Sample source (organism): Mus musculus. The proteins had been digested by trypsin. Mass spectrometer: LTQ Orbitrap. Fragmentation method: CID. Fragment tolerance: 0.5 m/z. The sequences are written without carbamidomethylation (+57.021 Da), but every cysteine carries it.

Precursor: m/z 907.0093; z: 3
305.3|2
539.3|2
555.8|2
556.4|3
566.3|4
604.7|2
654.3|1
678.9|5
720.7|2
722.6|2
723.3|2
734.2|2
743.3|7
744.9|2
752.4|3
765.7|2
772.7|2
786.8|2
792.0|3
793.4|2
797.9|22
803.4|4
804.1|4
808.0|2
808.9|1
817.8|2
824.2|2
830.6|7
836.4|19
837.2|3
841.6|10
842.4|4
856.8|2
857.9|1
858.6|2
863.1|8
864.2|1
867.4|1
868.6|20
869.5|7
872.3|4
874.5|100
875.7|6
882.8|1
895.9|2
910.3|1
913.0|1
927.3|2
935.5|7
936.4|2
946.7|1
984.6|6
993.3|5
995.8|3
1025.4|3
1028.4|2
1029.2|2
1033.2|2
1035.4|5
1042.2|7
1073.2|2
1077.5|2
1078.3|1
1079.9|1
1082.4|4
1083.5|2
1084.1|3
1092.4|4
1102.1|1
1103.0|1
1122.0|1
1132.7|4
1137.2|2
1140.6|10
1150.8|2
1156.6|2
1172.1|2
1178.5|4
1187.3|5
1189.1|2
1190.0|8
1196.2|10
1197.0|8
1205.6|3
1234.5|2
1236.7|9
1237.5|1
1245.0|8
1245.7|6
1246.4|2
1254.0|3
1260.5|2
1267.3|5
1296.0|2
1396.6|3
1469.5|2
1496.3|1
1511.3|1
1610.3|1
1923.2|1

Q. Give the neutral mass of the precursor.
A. Result 2718.006 Da; calc: (m/z − 1.00728) × 3.

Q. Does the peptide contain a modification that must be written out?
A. Yes, the peptide carries phosphorylation on T5 and phosphorylation on S8.

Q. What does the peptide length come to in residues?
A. Residue count: 23.

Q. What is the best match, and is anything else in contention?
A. VIENT[Phospho]DGS[Phospho]EEEMDARDSDFNGTK
Assignment confidence: confident, 98%

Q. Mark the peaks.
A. 305.3 = y3, 566.3 = y5, 678.9 = y12++, 743.3 = y13++, 752.4 = b6, 792.0 = b14-H3PO4++, 808.0 = y14++, 836.4 = y21+++, 841.6 = y22-H3PO4+++, 872.3 = y15++, 874.5 = prec-H3PO4+++, 935.5 = y17-H3PO4++, 984.6 = y17++, 1028.4 = b18-H3PO4++, 1042.2 = y18++, 1092.4 = y10-H2O, 1132.7 = y19++, 1140.6 = y20-H3PO4++, 1187.3 = b21-H3PO4++, 1236.7 = b21++, 1245.0 = y21-H2O++, 1254.0 = y21++, 1396.6 = b12-H3PO4

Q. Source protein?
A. Myosin-11 (Myh11, O08638), residues 1947 to 1969.

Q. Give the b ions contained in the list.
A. b6 and b21.